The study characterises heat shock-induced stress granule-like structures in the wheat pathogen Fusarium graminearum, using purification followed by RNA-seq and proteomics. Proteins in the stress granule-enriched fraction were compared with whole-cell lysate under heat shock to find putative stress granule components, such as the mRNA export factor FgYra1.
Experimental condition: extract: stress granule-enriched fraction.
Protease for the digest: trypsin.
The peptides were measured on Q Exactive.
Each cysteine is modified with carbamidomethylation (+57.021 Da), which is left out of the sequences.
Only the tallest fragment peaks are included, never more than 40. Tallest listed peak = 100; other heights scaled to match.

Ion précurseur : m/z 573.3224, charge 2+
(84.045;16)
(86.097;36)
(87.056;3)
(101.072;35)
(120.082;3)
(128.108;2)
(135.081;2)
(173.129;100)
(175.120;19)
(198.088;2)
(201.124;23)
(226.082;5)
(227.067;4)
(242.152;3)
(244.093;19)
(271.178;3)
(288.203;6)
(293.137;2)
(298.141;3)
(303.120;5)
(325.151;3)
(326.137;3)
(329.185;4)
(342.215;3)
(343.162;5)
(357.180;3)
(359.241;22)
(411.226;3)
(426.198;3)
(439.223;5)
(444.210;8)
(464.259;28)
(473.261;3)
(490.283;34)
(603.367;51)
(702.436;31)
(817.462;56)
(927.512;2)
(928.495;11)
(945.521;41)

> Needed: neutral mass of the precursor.
(m/z − 1.00728) × 2 = 1144.630 Da.

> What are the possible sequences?
SLQDVLMALR
ID confidence: 0.99

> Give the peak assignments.
175.120: y1 +R; 288.203: y2 +L; 359.241: y3 +A; 490.283: y4 +M; 603.367: y5 +L; 702.436: y6 +V; 817.462: y7 +D; 945.521: y8 +Q; 473.261: y8^2; 201.124: b2 +SL; 329.185: b3 +Q; 444.210: b4 +D; 271.178: y2-NH3; 342.215: y3-NH3; 927.512: y8-H2O; 928.495: y8-NH3; 464.259: y8-H2O^2; 426.198: b4-H2O; 173.129: a2; 242.152: int(LQ); 244.093: int(QD); 343.162: int(QDV); 357.180: int(LQD); 84.045: immonium Q-NH3; 86.097: immonium L/I; 101.072: immonium Q

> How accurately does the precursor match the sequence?
+2.5 ppm, based on a calculated m/z of 573.3210.

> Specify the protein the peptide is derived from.
Uncharacterized protein (FUG_LOCUS55390, A0A4E9D3S5, Gibberella zeae), residues 174 to 183.